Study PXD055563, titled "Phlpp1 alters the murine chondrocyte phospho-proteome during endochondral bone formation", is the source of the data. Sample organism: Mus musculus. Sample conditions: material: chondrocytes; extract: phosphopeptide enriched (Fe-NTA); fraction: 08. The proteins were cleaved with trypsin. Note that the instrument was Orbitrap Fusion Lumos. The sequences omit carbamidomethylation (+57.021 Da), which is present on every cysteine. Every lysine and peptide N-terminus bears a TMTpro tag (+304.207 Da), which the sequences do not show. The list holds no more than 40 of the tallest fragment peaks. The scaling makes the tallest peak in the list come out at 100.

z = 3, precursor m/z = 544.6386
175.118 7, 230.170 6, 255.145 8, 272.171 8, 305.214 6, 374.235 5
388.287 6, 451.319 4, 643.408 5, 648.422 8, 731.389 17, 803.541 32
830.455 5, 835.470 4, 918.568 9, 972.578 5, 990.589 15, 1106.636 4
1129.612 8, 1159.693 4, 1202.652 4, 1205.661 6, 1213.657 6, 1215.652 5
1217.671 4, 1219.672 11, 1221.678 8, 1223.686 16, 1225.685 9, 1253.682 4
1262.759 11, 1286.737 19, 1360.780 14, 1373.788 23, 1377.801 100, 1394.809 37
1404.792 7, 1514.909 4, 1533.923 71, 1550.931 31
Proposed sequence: S(ph)LEDVKPR (confidence 99%)
Modifications: phosphorylation on S1
Formula: C56[13C]14H121N14[15N]4O23P
Matched intensity: 19%
Bond coverage: 4 of 7
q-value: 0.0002
From protein: Protein PRRC2C (Prrc2c, Q3TLH4)
Protein positions: 853-860
Organism: Mus musculus
Peak assignments: 175.118 [y1+], 272.171 [y2+], 803.541 [y4+], 918.568 [y5+], 255.145 [y2-NH3+], 731.389 [b4-H3PO4+], 830.455 [b5-H3PO4+], 1262.759 [b6-H3PO4+], 305.214 [whole tag]